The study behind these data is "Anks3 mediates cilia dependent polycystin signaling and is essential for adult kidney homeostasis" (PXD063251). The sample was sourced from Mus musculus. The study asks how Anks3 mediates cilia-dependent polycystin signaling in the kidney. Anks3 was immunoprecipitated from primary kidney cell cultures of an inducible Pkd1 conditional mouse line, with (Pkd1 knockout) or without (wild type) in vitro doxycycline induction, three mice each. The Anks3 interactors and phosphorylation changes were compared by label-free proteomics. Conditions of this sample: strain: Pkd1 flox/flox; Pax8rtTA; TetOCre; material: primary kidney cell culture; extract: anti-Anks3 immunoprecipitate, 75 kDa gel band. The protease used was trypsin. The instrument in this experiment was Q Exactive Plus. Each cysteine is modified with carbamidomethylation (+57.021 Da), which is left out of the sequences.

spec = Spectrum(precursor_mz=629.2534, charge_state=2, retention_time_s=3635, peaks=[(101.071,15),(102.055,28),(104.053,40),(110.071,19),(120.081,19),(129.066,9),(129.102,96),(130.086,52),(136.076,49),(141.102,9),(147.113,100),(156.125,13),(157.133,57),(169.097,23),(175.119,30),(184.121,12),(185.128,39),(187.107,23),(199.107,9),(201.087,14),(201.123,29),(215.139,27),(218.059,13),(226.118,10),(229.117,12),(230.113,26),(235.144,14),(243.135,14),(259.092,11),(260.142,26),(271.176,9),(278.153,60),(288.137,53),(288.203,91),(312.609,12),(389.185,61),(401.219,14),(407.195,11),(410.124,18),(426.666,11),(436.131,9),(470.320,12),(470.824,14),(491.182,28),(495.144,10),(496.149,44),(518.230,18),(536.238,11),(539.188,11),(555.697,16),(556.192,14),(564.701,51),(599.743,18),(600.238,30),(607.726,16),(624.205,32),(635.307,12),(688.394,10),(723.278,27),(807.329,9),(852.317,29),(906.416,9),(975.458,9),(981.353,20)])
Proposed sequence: ALEQQVEEMK with an iron(III) ion in place of three protons (+52.911 Da); the site is not settled
Probability correct: 0.90
Lower-ranked matches: n/a
Protein match: Myosin-9 (Myh9, Q8VDD5); Protein positions: 1529-1538; Neutral mass: 1256.492 Da
Peak identities: 147.113 = y1, 129.102 = y1-18, 389.185 = y3-18, 278.153 = y2, 157.133 = a2, 130.086 = y1-17, 104.053 = immonium M, 185.128 = b2, 102.055 = immonium E, 260.142 = y2-18, 518.230 = y4-18, 101.071 = immonium Q, 635.307 = y5, 536.238 = y4, 407.195 = y3, 495.144 = b4